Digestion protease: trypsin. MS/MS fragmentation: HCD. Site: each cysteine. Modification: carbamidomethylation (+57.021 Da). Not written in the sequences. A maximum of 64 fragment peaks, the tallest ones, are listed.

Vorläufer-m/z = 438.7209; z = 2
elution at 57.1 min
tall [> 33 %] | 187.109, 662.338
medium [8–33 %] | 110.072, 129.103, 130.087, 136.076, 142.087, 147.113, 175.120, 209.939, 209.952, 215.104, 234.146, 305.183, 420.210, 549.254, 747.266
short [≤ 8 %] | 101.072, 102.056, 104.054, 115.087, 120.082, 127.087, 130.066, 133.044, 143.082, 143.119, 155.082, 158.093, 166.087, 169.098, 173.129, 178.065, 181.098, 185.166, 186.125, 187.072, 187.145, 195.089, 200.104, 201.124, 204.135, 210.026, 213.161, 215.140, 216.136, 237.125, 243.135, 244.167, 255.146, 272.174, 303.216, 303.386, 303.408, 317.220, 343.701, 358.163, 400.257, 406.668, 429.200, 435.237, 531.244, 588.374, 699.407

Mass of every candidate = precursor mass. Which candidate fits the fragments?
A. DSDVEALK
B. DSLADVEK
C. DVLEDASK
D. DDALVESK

Pick C, DVLEDASK. b and y ions matched: 1 for A, 1 for B, 7 for C and 2 for D.

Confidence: very high
Ion assignments: 102.06: immonium E, 129.10: y_1-18, 130.09: y_1-17, 147.11: y_1, 185.17: internal VL-28, 187.07: internal DA, 187.11: a_2, 213.16: internal VL, 215.10: b_2, 215.14: internal LE-28, 216.14: y_2-18, 234.15: y_2, 243.14: internal LE, 305.18: y_3, 358.16: internal LED, 420.21: y_4, 429.20: internal LEDA, 531.24: y_5-18, 549.25: y_5, 662.34: y_6